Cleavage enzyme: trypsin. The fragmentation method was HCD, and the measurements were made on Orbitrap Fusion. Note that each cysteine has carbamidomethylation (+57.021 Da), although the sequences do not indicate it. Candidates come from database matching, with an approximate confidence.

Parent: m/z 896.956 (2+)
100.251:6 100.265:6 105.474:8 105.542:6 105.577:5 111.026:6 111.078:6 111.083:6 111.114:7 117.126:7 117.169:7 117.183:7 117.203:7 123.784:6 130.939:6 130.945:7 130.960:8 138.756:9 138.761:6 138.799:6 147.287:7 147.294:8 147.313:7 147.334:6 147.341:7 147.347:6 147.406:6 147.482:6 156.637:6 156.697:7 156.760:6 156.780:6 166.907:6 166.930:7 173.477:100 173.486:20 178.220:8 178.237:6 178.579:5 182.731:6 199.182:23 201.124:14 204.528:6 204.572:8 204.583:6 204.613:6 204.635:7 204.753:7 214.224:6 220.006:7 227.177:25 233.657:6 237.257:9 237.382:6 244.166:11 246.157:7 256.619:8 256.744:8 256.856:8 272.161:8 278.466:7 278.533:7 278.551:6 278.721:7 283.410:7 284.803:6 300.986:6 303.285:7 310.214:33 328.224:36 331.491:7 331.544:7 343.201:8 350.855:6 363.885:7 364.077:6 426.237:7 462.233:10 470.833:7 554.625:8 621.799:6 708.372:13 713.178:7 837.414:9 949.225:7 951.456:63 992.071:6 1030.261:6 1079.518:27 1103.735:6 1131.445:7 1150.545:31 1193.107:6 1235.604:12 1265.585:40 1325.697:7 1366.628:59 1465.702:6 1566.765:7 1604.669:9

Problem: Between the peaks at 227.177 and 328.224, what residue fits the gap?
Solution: Here the gap is 101.047, a match for threonine (T) with its residue mass of 101.048.

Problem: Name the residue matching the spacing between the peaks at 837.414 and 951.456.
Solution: They sit 114.042 apart, and that matches asparagine (N) (residue mass 114.043).

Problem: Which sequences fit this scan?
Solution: LLTVTDAQNEFVESAR [almost certain]

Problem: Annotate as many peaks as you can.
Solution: a2 at 199.182; b2 at 227.177; y2 at 246.157; b3-H2O at 310.214; b3 at 328.224; y4 at 462.233; y6 at 708.372; y7 at 837.414; y8 at 951.456; y9 at 1079.518; y10 at 1150.545; y11 at 1265.585; y12 at 1366.628; y13 at 1465.702

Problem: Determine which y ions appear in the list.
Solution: y2, y4, y6, y7, y8, y9, y10, y11, y12 and y13.